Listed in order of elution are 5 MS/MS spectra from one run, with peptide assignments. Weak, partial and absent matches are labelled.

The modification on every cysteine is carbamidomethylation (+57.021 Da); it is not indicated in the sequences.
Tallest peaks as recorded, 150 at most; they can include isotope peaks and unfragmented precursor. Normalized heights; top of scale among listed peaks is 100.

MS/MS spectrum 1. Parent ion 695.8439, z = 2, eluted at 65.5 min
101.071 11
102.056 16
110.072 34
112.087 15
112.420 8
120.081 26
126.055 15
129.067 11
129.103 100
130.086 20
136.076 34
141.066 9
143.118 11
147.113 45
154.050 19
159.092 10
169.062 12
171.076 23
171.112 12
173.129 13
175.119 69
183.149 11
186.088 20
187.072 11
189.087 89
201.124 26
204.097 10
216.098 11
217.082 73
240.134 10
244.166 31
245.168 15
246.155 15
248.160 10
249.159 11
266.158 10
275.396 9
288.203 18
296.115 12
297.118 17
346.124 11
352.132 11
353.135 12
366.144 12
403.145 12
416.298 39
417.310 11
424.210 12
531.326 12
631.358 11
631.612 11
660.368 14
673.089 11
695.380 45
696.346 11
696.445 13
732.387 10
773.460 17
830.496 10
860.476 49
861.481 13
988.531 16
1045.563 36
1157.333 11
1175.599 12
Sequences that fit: no reliable match

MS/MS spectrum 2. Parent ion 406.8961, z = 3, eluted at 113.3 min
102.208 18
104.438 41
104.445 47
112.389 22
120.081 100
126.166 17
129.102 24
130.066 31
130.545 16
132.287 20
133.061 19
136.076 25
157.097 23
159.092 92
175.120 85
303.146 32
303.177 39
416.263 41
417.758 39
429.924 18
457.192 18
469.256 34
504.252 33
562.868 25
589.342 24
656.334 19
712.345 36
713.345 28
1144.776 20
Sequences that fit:
- YRPSLWLQR (confidence 85%)
- something else (confidence 15%)
Order not fixed by the main ion series: Y1-S4, L5-W6
Assigned peaks:
159.092 → immonium W
175.120 → y(1)
416.263 → y(3)
303.177 → y(2)
504.252 → b(4)
303.146 → b(2)-NH3
136.076 → immonium Y

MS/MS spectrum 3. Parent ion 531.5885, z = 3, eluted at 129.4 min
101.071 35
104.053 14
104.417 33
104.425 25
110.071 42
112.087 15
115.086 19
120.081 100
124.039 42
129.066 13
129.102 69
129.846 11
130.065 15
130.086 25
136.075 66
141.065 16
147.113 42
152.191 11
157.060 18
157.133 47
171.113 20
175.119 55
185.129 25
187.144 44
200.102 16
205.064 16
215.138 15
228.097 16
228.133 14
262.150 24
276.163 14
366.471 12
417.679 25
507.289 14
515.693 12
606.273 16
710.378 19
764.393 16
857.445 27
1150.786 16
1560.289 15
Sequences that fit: unassigned

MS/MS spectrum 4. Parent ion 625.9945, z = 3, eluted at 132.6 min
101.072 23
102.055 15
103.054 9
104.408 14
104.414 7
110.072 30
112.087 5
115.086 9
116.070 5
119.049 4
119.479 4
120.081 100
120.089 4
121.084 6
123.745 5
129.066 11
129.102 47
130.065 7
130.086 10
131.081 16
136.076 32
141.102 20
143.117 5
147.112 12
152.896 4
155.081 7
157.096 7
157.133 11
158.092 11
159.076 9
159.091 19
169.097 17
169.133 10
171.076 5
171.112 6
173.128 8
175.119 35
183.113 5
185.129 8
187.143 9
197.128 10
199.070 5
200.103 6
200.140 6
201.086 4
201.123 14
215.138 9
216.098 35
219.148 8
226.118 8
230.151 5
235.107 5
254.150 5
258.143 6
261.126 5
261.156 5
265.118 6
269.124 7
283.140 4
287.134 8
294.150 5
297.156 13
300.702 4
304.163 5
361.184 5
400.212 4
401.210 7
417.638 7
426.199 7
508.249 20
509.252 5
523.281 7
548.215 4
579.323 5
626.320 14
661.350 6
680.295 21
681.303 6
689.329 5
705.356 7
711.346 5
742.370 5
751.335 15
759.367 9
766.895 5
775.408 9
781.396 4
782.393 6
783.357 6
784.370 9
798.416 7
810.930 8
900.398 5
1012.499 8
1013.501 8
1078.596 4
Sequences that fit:
- SAPAQTYLFVPGSRPER (confidence 95%)
Order not fixed by the main ion series: S1-A2, Q5-Y7, L8-V10, P11-R14
Assigned peaks:
120.081 → immonium F
175.119 → y(1)
136.076 → immonium Y
101.072 → immonium Q
131.081 → a(2)
102.055 → immonium E
297.156 → PAQ internal
158.092 → y(1)-NH3
159.076 → b(2)
775.408 → y(13)++
810.930 → y(14)++
287.134 → y(2)-NH3
798.416 → y(7)
401.210 → y(3)
121.084 → immonium F M+1
112.087 → immonium R-NH3
579.323 → y(10)++
254.150 → VPG internal
766.895 → y(13)-NH3++
304.163 → y(2)
781.396 → y(7)-NH3

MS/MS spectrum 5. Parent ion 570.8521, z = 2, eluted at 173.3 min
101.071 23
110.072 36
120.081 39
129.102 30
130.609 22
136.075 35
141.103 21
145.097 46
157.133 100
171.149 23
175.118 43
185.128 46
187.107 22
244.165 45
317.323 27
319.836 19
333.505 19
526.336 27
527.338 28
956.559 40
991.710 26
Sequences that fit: not identified

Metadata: Sample: Bordetella bronchiseptica. Sample details: material: cells; medium: Stainer-Scholte medium. enzyme=trypsin. The spectra were recorded on Q Exactive.